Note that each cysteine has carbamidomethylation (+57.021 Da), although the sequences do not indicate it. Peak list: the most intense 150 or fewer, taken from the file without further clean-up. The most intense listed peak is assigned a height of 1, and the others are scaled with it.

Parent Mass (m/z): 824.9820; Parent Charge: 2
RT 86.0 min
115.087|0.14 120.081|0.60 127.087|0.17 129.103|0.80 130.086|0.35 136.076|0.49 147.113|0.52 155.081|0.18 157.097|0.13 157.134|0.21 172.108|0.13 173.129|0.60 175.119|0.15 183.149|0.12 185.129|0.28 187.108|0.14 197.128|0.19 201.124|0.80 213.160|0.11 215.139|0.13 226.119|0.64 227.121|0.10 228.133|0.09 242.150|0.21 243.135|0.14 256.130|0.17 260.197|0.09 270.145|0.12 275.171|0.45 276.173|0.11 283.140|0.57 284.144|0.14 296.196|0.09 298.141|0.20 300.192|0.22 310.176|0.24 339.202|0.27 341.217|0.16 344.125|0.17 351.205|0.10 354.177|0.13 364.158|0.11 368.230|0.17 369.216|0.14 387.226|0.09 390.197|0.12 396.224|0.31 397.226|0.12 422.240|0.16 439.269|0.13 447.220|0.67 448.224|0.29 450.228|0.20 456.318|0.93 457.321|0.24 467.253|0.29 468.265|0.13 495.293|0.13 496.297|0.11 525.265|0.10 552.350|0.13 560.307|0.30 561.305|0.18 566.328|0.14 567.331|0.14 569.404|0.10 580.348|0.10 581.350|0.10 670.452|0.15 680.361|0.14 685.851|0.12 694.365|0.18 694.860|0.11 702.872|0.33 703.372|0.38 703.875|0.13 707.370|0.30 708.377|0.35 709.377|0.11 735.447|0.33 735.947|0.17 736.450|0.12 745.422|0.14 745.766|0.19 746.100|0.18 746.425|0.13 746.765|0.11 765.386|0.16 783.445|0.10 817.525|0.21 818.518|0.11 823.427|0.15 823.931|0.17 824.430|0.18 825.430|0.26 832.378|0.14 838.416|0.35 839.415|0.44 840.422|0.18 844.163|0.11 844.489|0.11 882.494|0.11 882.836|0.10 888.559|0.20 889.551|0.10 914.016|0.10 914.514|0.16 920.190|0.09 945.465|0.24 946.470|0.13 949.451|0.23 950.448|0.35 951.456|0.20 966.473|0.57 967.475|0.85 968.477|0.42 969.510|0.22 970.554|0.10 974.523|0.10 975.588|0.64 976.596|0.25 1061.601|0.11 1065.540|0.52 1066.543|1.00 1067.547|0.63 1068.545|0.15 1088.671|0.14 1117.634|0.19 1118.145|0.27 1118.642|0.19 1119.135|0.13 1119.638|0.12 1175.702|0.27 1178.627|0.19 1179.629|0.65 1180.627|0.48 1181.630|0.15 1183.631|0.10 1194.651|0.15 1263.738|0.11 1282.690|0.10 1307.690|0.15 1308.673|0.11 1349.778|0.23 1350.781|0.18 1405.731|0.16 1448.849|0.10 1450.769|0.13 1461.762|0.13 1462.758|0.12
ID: SIVSSSISAFTLPVIK
P(correct): 0.99
Mods: none
Chemical formula: C76H129N17O23
Calculated monoisotopic mass: 1647.9447 Da
Precursor mass error: +2.9 ppm
Explained intensity: 23%
Cleavages seen: 13 of 15
Assigned peaks: 120.08 F immonium; 129.10 y1-18; 130.09 y1-17; 147.11 y1; 173.13 a2; 201.12 b2; 260.20 y2; 300.19 b3; 369.22 b4-18; 387.23 b4; 456.32 y4; 457.32 y4+i; 569.40 y5; 670.45 y6; 817.53 y7; 888.56 y8; 975.59 y9; 976.60 y9+i; 1088.67 y10; 1175.70 y11; 1349.78 y13; 1350.78 y13+i; 1448.85 y14

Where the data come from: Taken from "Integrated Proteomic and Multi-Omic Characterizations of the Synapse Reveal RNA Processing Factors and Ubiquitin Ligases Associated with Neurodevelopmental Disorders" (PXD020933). The study's record names Homo sapiens and Mus musculus. Proteolytic enzyme: trypsin. Fragmentation by HCD; spectra measured on Q Exactive.